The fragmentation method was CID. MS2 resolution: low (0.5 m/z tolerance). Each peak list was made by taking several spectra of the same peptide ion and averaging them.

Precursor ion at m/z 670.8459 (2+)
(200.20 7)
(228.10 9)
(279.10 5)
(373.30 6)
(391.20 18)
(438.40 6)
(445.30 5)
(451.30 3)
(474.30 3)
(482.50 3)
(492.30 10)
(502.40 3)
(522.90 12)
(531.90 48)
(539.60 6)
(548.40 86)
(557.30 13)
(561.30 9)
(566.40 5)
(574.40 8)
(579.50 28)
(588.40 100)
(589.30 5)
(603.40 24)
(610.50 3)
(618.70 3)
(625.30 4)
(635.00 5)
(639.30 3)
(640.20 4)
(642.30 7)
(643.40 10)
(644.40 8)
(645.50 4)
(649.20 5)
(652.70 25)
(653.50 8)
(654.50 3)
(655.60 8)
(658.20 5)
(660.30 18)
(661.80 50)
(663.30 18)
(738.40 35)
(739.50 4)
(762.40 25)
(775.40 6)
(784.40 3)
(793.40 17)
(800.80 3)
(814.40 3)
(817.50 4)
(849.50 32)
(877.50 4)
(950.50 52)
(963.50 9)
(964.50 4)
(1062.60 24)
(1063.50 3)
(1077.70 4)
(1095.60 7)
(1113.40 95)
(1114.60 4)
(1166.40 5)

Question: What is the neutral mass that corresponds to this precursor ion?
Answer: With 1.00728 as the proton mass, (m/z − 1.00728) × 2 = 1339.677 Da.

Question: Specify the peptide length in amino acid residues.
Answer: A total of 11 residues.

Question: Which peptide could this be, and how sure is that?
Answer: NIYTSVDPYLR, 0.99

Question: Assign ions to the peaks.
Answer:
1113.40,y9
548.40,y4
950.50,y8
661.80,precursor-H2O++
849.50,y7
762.40,y6
391.20,b3
660.30,b6-H2O
663.30,y5
793.40,b7
557.30,y9++
492.30,b4
561.30,b5-H2O
228.10,b2
200.20,a2
1095.60,y9-H2O
775.40,b7-H2O
1114.60,y9 iso1
474.30,b4-H2O
451.30,y3